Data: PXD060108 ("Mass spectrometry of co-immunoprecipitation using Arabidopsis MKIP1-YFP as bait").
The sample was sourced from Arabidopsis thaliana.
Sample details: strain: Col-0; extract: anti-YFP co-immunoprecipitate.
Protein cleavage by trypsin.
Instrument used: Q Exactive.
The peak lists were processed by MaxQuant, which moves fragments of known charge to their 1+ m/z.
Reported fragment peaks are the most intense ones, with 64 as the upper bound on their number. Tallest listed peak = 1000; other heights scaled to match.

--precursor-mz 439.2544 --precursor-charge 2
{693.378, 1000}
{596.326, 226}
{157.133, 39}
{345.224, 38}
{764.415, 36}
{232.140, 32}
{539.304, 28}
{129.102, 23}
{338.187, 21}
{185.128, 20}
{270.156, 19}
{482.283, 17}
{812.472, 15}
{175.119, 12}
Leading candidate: LAPGGHLGR - 99%
Precursor mass error: +1.4 ppm | Bond coverage: 8 of 8 | Measured neutral mass: 876.494 Da | Residues the ladder does not order: none
Peak assignments:
{693.378, 1000} y7
{596.326, 226} y6
{157.133, 39} a2
{345.224, 38} y3
{764.415, 36} y8
{232.140, 32} y2
{539.304, 28} y5
{129.102, 23} unassigned
{338.187, 21} unassigned
{185.128, 20} b2
{270.156, 19} y5++
{482.283, 17} y4
{812.472, 15} unassigned
{175.119, 12} y1